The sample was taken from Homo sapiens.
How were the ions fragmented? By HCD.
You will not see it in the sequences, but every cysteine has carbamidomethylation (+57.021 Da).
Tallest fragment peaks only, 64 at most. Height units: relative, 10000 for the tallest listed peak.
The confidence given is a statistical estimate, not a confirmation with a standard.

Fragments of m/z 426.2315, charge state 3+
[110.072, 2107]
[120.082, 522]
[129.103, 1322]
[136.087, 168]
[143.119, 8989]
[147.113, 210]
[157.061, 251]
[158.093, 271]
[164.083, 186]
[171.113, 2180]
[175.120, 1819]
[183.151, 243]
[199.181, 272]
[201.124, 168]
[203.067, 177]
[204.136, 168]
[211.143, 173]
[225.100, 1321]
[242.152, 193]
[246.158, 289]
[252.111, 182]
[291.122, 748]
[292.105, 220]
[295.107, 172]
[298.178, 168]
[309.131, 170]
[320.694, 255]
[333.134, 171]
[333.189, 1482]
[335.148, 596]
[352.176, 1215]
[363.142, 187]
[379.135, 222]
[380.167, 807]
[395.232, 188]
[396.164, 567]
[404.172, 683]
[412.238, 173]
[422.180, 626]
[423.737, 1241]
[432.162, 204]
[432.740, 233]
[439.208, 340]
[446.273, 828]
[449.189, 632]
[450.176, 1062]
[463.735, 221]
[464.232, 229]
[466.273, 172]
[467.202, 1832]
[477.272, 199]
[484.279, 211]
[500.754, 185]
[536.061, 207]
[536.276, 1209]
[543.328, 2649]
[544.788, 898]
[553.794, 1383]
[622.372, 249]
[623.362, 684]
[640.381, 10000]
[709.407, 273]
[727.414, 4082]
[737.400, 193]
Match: GLAGNHSPPISAR
Assignment confidence: 0.99
Modified residues: none; Elemental formula: C54H89N19O17; Error: +3.4 ppm; Intensity explained: 73%; Bonds covered: 10 of 12; Protein's organism: Homo sapiens; Observed mass: 1275.673 Da; Stretches of unproven order: G1-L2, G4-N5
Explained peaks:
y6 640.38
a2 143.12
y7 727.41
y5 543.33
b2 171.11
imm. H 110.07
y1 175.12
y3 333.19
y11++ 553.79
HS internal 225.10
y8-H2O++ 423.74
y11-H2O++ 544.79
y4 446.27
AGNH internal 380.17
GNHS internal 396.16
y2 246.16
y7-H2O 709.41
y1-NH3 158.09
y6++ 320.69
y6-H2O 622.37
y8++ 432.74
b3 242.15
SPPI internal 395.23
NH internal 252.11
GNH internal 309.13
IS internal 201.12
PIS internal 298.18